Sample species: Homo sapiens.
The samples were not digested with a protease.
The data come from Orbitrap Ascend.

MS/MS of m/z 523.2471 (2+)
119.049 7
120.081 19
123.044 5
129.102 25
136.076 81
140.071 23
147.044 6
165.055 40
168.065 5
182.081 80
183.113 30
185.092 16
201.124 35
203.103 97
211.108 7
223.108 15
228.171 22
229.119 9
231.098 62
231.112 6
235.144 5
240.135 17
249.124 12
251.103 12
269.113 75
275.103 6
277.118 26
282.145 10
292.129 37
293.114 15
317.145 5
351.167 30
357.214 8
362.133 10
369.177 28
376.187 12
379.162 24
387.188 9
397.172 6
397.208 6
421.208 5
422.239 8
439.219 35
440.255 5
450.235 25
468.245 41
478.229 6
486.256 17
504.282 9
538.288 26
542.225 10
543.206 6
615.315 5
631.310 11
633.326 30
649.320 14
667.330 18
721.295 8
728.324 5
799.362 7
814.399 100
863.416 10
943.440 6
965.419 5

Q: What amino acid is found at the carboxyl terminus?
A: Tyrosine, written Y.

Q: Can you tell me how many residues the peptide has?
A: A total of 9 residues.

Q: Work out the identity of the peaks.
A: {"y1": 182.081, "y2": 269.113, "y3": 397.172, "b2": 229.119, "b4": 387.188, "b5": 486.256, "b6": 649.320, "y2-18": 251.103, "y3-18": 379.162, "y4-18": 542.225, "y4-17": 543.206, "y6-18": 728.324, "y7-18": 799.362, "b2-18": 211.108, "b3-18": 282.145, "b4-18": 369.177, "b5-18": 468.245, "b6-18": 631.310, "a2": 201.124, "VASV internal": 357.214, "ASVY internal": 421.208, "SVYQ internal": 478.229, "immonium Y": 136.076}

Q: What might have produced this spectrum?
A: EVASVYQSY - 99%
Probable co-eluting peptide: TEFEVKEY, 2+, precursor 522.75. Ions: b2 231.098, y3 439.219, y4 538.288, y5 667.330, y6 814.399, b7 863.416, y7 943.440